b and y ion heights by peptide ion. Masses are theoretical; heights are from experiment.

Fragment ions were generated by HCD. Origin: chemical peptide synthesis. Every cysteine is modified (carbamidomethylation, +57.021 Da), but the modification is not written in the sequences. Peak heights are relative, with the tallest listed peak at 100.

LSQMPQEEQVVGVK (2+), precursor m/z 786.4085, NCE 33
1112.595;100 (y(10))
556.801;41 (y(10) 2+)
329.182;36 (b(3))
303.203;15 (y(3))
1243.635;13 (y(11))
887.483;12 (y(8))
402.271;11 (y(4))
147.113;8 (y(1))
758.441;8 (y(7))
460.222;7 (b(4))
622.321;7 (y(11) 2+)
629.398;7 (y(6))
1015.542;7 (y(9))
501.340;6 (y(5))
201.123;4 (b(2))
246.181;1 (y(2))

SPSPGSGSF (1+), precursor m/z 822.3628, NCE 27
551.246;100 (y(6))
638.278;20 (y(7))
657.284;6 (b(8))
513.230;5 (b(6))
570.252;5 (b(7))
185.092;4 (b(2))
426.198;4 (b(5))
735.331;4 (y(8))
272.124;2 (b(3))
369.177;1 (b(4))
397.172;1 (y(4))
454.193;1 (y(5))

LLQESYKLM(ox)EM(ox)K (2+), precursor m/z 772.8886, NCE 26
659.805;100 (y(10) 2+)
716.347;50 (y(11) 2+)
355.234;38 (b(3))
1061.501;38 (y(8))
1190.543;38 (y(9))
227.175;25 (b(2))
294.148;25 (y(2))
683.310;25 (y(5))
811.405;25 (y(6))
974.469;25 (y(7))
484.277;12 (b(4))
570.226;12 (y(4))
975.551;12 (b(8))
1251.629;12 (b(10))
1318.602;12 (y(10))

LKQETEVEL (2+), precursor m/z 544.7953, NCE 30
132.102;100 (y(1))
828.446;58 (b(7))
729.378;55 (b(6))
957.489;39 (b(8))
261.145;21 (y(2))
242.186;19 (b(2))
414.727;12 (b(7) 2+)
499.287;12 (b(4))
479.248;10 (b(8) 2+)
600.335;10 (b(5))
365.193;7 (b(6) 2+)
370.245;7 (b(3))
360.213;6 (y(3))
975.499;6 (y(8))